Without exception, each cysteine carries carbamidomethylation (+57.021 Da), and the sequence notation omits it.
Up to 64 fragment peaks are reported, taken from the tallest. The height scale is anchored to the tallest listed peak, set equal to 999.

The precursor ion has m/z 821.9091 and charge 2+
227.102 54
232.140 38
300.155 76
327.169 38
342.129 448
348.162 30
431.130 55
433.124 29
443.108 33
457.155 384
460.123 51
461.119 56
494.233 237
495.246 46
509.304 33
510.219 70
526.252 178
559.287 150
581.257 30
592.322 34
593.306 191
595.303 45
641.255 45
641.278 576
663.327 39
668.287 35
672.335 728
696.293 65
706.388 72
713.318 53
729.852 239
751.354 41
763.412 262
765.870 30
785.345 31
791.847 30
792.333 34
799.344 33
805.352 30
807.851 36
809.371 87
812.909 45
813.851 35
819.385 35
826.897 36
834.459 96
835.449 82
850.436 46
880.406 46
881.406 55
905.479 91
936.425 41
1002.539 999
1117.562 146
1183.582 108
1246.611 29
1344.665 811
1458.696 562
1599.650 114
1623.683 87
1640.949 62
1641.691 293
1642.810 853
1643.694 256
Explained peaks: 232.140 is y2 +GR; 494.233 is y4 +FD; 593.306 is y5 +V; 706.388 is y6 +L; 763.412 is y7 +G; 834.459 is y8 +A; 905.479 is y9 +A; 1002.539 is y10 +P; 1117.562 is y11 +D; 559.287 is y11++; 1246.611 is y12 +E; 672.335 is y13++ +P; 1458.696 is y14 +D; 729.852 is y14++; 300.155 is b3 +LAD; 526.252 is b5 +PE; 641.278 is b6 +D; 809.371 is b8 +PA; 880.406 is b9 +A; 663.327 is y13-H2O++; 812.909 is parent-H2O++; 1642.810 is parent; 227.102 is internal PE; 342.129 is internal DPE; 457.155 is internal DPED; 510.219 is internal PEDPA; 581.257 is internal PEDPAA
Top candidate: LADPEDPAAGLVFDGR
P(correct): 99%
Molecular formula: C72H111N19O25
Calculated mass: 1641.7999 Da
Precursor mass error: +2.3 ppm
Explained intensity: 69%
Bond coverage: 12 of 15
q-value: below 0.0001
Protein: Feruloyl-CoA synthetase (CCNA_00395, A0A0H3C4G9)
Precursor neutral mass: 1641.804 Da
Order taken from the database: L1-A2, F13-D14, G15-R16

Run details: This one is from Caulobacter vibrioides NA1000. Recorded for this sample: strain: NA1000; material: whole cells. Proteins were subjected to digestion with trypsin. Measured on timsTOF Pro.